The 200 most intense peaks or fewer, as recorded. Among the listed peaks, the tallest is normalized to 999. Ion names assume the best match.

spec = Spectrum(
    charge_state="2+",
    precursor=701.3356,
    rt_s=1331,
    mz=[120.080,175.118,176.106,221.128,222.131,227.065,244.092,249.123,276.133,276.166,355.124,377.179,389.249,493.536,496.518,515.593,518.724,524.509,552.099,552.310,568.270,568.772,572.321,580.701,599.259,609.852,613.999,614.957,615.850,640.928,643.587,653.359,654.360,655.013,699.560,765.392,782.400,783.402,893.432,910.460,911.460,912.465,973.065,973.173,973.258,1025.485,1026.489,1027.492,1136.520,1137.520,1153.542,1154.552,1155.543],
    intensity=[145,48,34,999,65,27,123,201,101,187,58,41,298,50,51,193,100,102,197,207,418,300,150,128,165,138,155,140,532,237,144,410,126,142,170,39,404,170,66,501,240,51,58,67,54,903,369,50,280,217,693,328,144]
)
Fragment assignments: y1 +R = 175.118, y2 +T = 276.166, y3 +L = 389.249, y4 +Y = 552.310, y5 +T = 653.359, y6 +E = 782.400, y7 +Q = 910.460, y8 +D = 1025.485, y9 +Q = 1153.542, b2 +TF = 249.123, b3 +Q = 377.179, y7-NH3 = 893.432, y9-NH3 = 1136.520, y9-H2O 2+ = 568.270, a2 = 221.128, int(QD) = 244.092, int(FQ) = 276.133, F immonium = 120.080, a2 isotope = 222.131, y9-H2O 2+ isotope = 568.772, y5 isotope = 654.360, y6 isotope = 783.402, y7 isotope = 911.460, y7 2nd isotope = 912.465, y8 isotope = 1026.489, y8 2nd isotope = 1027.492, y9-NH3 isotope = 1137.520, y9 isotope = 1154.552
Matches:
#1 TFQDQETYLTR - high
Formula: C61H92N16O22
Theoretical neutral mass: 1400.6572 Da
Precursor mass error: -0.4 ppm
Explained intensity: 71%
Bonds covered: 9 of 10
Protein match: Coiled-coil protein (SS50377_13614, V6LRQ0)
Position in protein: 198-208
Order not shown by the fragments: T1-F2

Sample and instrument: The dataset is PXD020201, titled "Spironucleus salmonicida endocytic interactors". The origin of the sample is Spironucleus salmonicida. Sample conditions: extract: native anti-HA co-immunoprecipitation eluate. Proteins were cut into peptides with trypsin. Instrument: Orbitrap Fusion Lumos.